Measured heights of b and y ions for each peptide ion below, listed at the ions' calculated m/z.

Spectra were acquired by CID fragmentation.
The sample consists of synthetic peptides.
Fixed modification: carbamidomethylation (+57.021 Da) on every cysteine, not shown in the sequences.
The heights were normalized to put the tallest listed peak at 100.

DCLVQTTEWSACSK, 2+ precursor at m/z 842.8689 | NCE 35
276.065=9 [b2] / 389.149=31 [b3] / 394.175=12 [y3] / 465.213=18 [y4] / 488.217=37 [b4] / 552.245=38 [y5] /
599.264=3 [y10(2+)] / 616.276=12 [b5] / 705.340=2 [y12(2+)] / 717.324=15 [b6] / 738.324=36 [y6] / 785.355=4 [y13(2+)] /
818.371=8 [b7] / 867.367=25 [y7] / 947.414=14 [b8] / 968.414=29 [y8] / 1069.462=55 [y9] / 1133.493=26 [b9] /
1197.521=100 [y10] / 1220.525=13 [b10] / 1291.562=9 [b11] / 1296.589=30 [y11] / 1409.673=8 [y12] / 1451.593=7 [b12] /
1538.625=3 [b13]

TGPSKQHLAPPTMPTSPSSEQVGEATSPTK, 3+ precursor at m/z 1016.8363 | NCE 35
345.213=2 [y3] / 432.245=2 [y4] / 599.315=1 [b6] / 604.330=2 [y6] / 608.328=3 [b12(2+)] / 673.848=11 [b13(2+)] /
709.344=6 [y14(2+)] / 722.374=1 [b14(2+)] / 733.373=1 [y7] / 736.374=1 [b7] / 752.860=3 [y15(2+)] / 772.898=2 [b15(2+)] /
790.394=9 [y8] / 816.414=11 [b16(2+)] / 849.458=6 [b8] / 851.910=24 [y17(2+)] / 889.463=4 [y9] / 908.457=3 [b18(2+)] /
917.430=5 [y18(2+)] / 920.495=48 [b9] / 951.973=2 [b19(2+)] / 1065.007=100 [y21(2+)] / 1080.523=3 [b21(2+)] / 1100.526=9 [y22(2+)] /
1130.057=7 [b22(2+)] / 1146.564=2 [y11] / 1215.648=2 [b12] / 1223.089=4 [b24(2+)] / 1233.596=2 [y12] / 1258.608=2 [b25(2+)] /
1309.132=1 [b26(2+)] / 1320.628=2 [y13] / 1346.688=13 [b13] / 1352.648=3 [b27(2+)] / 1353.674=3 [y26(2+)] / 1417.681=18 [y14] /
1504.713=4 [y15] / 1605.760=1 [y16] / 1702.813=9 [y17]

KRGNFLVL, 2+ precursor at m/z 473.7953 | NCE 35
231.170=9 [y2] / 285.203=1 [b2] / 358.714=15 [b6(2+)] / 408.248=100 [b7(2+)] / 456.268=4 [b4] / 603.336=4 [b5] /
716.420=21 [b6] / 815.489=3 [b7]

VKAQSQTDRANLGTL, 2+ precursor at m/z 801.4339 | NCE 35
228.171=2 [b2] / 299.208=5 [b3] / 427.266=3 [b4] / 507.770=1 [b9(2+)] / 514.298=3 [b5] / 517.298=2 [y5] /
543.289=7 [b10(2+)] / 588.335=2 [y6] / 600.310=31 [b11(2+)] / 642.357=22 [b6] / 652.334=7 [y12(2+)] / 656.852=88 [b12(2+)] /
685.363=37 [b13(2+)] / 687.852=8 [y13(2+)] / 735.887=100 [b14(2+)] / 743.405=10 [b7] / 744.436=57 [y7] / 751.900=20 [y14(2+)] /
858.432=24 [b8] / 859.463=17 [y8] / 960.511=20 [y9] / 1014.533=10 [b9] / 1085.570=24 [b10] / 1088.569=14 [y10] /
1175.601=26 [y11] / 1199.613=17 [b11] / 1303.660=11 [y12] / 1312.697=3 [b12] / 1369.718=2 [b13] / 1374.697=46 [y13]

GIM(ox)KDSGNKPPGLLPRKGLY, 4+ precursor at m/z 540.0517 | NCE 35
171.113=3 [b2] / 182.081=3 [y1] / 318.148=4 [b3] / 367.221=7 [y6(2+)] / 371.897=1 [y10(3+)] / 381.194=1 [b11(3+)] /
404.248=42 [y11(3+)] / 423.763=3 [y7(2+)] / 437.896=1 [b13(3+)] / 446.243=3 [b4] / 446.947=6 [y12(3+)] / 474.234=3 [b9(2+)] /
480.282=1 [y4] / 484.961=6 [y13(3+)] / 503.968=3 [y14(3+)] / 508.816=1 [y9(2+)] / 522.761=1 [b10(2+)] / 532.979=70 [y15(3+)] /
557.343=32 [y10(2+)] / 561.270=29 [b5] / 571.287=13 [b11(2+)] / 599.798=3 [b12(2+)] / 602.673=4 [b17(3+)] / 605.869=91 [y11(2+)] /
614.019=26 [y17(3+)] / 621.680=1 [b18(3+)] / 636.383=4 [y5] / 648.302=3 [b6] / 656.340=20 [b13(2+)] / 659.375=9 [b19(3+)] /
663.031=100 [y18(3+)] / 669.916=4 [y12(2+)] / 705.324=1 [b7] / 712.882=6 [b14(2+)] / 726.938=1 [y13(2+)] / 733.436=23 [y6] /
755.449=3 [y14(2+)] / 761.408=3 [b15(2+)] / 798.965=1 [y15(2+)] / 819.367=6 [b8] / 846.520=1 [y7] / 856.478=6 [y16(2+)] /
947.461=6 [b9]

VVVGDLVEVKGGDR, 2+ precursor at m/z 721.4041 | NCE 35
298.213=2 [b3] / 347.167=2 [y3] / 404.189=20 [y4] / 430.235=1 [y8(2+)] / 470.261=5 [b5] / 486.777=9 [y9(2+)] /
532.284=19 [y5] / 544.291=4 [y10(2+)] / 572.801=22 [y11(2+)] / 583.345=12 [b6] / 622.336=100 [y12(2+)] / 631.352=26 [y6] /
671.870=12 [y13(2+)] / 682.413=6 [b7] / 760.395=37 [y7] / 811.456=10 [b8] / 859.463=32 [y8] / 910.524=7 [b9] /
972.547=21 [y9] / 1038.619=1 [b10] / 1087.574=7 [y10] / 1095.641=2 [b11] / 1144.596=22 [y11] / 1243.664=17 [y12] /
1267.689=7 [b13]

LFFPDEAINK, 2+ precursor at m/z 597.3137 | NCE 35
261.160=42 [b2] / 393.703=4 [y7(2+)] / 408.228=26 [b3] / 445.277=2 [y4] / 540.772=2 [y9(2+)] / 574.320=3 [y5] /
689.346=3 [y6] / 786.399=100 [y7] / 933.472=67 [b8] / 1047.515=1 [b9] / 1080.536=1 [y9]

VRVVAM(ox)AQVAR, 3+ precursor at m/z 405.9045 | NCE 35
175.119=6 [y1] / 237.145=6 [y4(2+)] / 246.156=32 [y2] / 272.664=16 [y5(2+)] / 336.697=100 [b6(2+)] / 345.224=68 [y3] /
346.181=29 [y6(2+)] / 372.215=52 [b7(2+)] / 381.700=13 [y7(2+)] / 431.234=10 [y8(2+)] / 436.245=45 [b8(2+)] / 454.314=13 [b4] /
473.283=45 [y4] / 485.779=32 [b9(2+)] / 521.297=6 [b10(2+)] / 525.351=23 [b5] / 544.320=65 [y5] / 672.386=23 [b6] /
743.423=6 [b7]

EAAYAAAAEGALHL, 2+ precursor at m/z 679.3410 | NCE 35
269.161=11 [y2] / 272.124=5 [b3] / 382.245=7 [y3] / 426.732=3 [y9(2+)] / 435.187=8 [b4] / 453.282=16 [y4] /
506.225=15 [b5] / 510.303=44 [y5] / 543.783=5 [y11(2+)] / 577.262=19 [b6] / 579.301=10 [y12(2+)] / 613.794=100 [b13(2+)] /
614.820=98 [y13(2+)] / 639.346=38 [y6] / 648.299=29 [b7] / 710.383=53 [y7] / 719.336=17 [b8] / 781.420=61 [y8] /
848.378=31 [b9] / 852.457=58 [y9] / 905.400=18 [b10] / 923.495=45 [y10] / 976.437=8 [b11] / 1086.558=14 [y11] /
1089.521=11 [b12] / 1157.595=5 [y12] / 1226.580=2 [b13]

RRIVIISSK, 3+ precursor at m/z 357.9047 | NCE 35
147.113=25 [y1] / 157.108=13 [b2(2+)] / 213.650=4 [b3(2+)] / 234.145=5 [y2] / 263.185=2 [b4(2+)] / 313.210=4 [b2] /
319.727=11 [b5(2+)] / 321.177=9 [y3] / 323.710=2 [y6(2+)] / 376.269=16 [b6(2+)] / 419.785=55 [b7(2+)] / 426.294=4 [b3] /
434.261=15 [y4] / 458.303=5 [y8(2+)] / 463.301=100 [b8(2+)] / 547.345=5 [y5]

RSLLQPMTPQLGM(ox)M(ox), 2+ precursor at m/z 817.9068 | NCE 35
313.089=6 [y2] / 357.224=2 [b3] / 370.110=7 [y3] / 470.309=13 [b4] / 483.194=13 [y4] / 512.784=2 [b9(2+)] /
576.813=2 [b10(2+)] / 598.367=100 [b5] / 611.253=2 [y5] / 633.355=4 [b11(2+)] / 661.866=12 [b12(2+)] / 695.420=3 [b6] /
708.305=86 [y6] / 735.384=19 [b13(2+)] / 809.353=19 [y7] / 826.460=13 [b7] / 927.508=72 [b8] / 1024.561=1 [b9] /
1037.446=95 [y9] / 1152.619=12 [b10] / 1165.505=11 [y10] / 1265.703=14 [b11] / 1322.725=4 [b12] / 1469.760=2 [b13]

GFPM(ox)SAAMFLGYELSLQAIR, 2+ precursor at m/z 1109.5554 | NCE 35
449.185=3 [b4] / 487.299=3 [y4] / 575.317=2 [y10(2+)] / 600.383=10 [y5] / 607.254=3 [b6] / 678.292=4 [b7] /
687.415=31 [y6] / 800.499=18 [y7] / 806.432=4 [y14(2+)] / 809.332=12 [b8] / 885.466=6 [y16(2+)] / 929.541=22 [y8] /
956.400=17 [b9] / 1007.510=92 [y18(2+)] / 1069.484=33 [b10] / 1081.045=13 [y19(2+)] / 1092.605=31 [y9] / 1126.506=3 [b11] /
1149.626=100 [y10] / 1262.710=34 [y11] / 1289.569=13 [b12] / 1409.779=25 [y12] / 1418.612=8 [b13] / 1531.696=18 [b14] /
1540.819=22 [y13] / 1611.856=14 [y14] / 1618.728=4 [b15] / 1682.893=4 [y15] / 1731.812=9 [b16] / 1769.925=4 [y16] /
1859.871=10 [b17] / 1930.908=2 [b18]

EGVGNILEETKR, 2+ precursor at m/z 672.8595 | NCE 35
286.140=1 [b3] / 303.214=4 [y2] / 388.219=1 [y6(2+)] / 404.262=13 [y3] / 444.761=2 [y7(2+)] / 457.204=3 [b5] /
501.783=8 [y8(2+)] / 530.293=46 [y9(2+)] / 533.304=26 [y4] / 570.288=5 [b6] / 579.828=24 [y10(2+)] / 585.804=2 [b11(2+)] /
608.338=46 [y11(2+)] / 662.347=30 [y5] / 683.372=1 [b7] / 775.431=100 [y6] / 812.415=3 [b8] / 888.515=26 [y7] /
941.457=2 [b9] / 1002.558=11 [y8] / 1042.505=6 [b10] / 1059.579=22 [y9] / 1170.600=5 [b11] / 1215.669=2 [y11]

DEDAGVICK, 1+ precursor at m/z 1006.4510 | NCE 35
307.143=18 [y2] / 360.104=4 [b3] / 420.228=38 [y3] / 431.141=2 [b4] / 488.162=6 [b5] / 519.296=4 [y4] /
576.317=19 [y5] / 587.231=34 [b6] / 647.354=100 [y6] / 700.315=18 [b7] / 762.381=35 [y7] / 860.345=11 [b8] /
891.424=49 [y8]